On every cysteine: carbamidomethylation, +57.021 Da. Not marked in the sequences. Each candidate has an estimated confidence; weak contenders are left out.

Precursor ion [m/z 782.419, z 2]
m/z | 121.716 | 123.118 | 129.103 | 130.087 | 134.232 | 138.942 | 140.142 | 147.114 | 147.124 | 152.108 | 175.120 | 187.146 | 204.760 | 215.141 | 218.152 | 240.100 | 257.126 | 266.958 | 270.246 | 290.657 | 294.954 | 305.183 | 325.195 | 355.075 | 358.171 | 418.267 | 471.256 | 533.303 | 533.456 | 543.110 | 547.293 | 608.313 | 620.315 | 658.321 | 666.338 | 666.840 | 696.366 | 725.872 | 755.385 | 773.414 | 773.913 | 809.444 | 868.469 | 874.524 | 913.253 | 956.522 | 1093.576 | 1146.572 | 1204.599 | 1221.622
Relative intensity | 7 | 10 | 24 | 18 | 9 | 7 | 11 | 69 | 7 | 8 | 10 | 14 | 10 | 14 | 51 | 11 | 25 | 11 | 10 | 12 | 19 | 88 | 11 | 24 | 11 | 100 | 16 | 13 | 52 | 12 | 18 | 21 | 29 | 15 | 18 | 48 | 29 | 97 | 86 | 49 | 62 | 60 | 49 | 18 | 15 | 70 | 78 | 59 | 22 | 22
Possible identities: {"ITQQHFIYDISAK": "99%"}
Modified residues: none
Chemical formula: C72H110N18O21
Cleavages seen: 12 of 12
Protein: Thyrotropin-releasing hormone-degrading ectoenzyme (TRHDE, Q9UKU6)
Position in protein: 659-671
Peak assignments: 129.10 (y1-H2O), 130.09 (y1-NH3), 147.11 (y1), 187.15 (a2), 215.14 (b2), 218.15 (y2), 257.13 (QQ internal), 305.18 (y3), 325.20 (b3-H2O), 358.17 (TQQ internal), 418.27 (y4), 471.26 (b4), 533.30 (y5), 547.29 (y9²⁺), 608.31 (b5), 666.34 (y11-H2O²⁺), 666.84 (y11-NH3²⁺), 696.37 (y6), 725.87 (y12²⁺), 755.39 (b6), 773.41 (prec-H2O²⁺), 773.91 (prec-NH3²⁺), 809.44 (y7), 868.47 (b7), 956.52 (y8), 1093.58 (y9), 1146.57 (b9), 1204.60 (y10-NH3), 1221.62 (y10)

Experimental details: The sample comes from Homo sapiens. These are HCD spectra.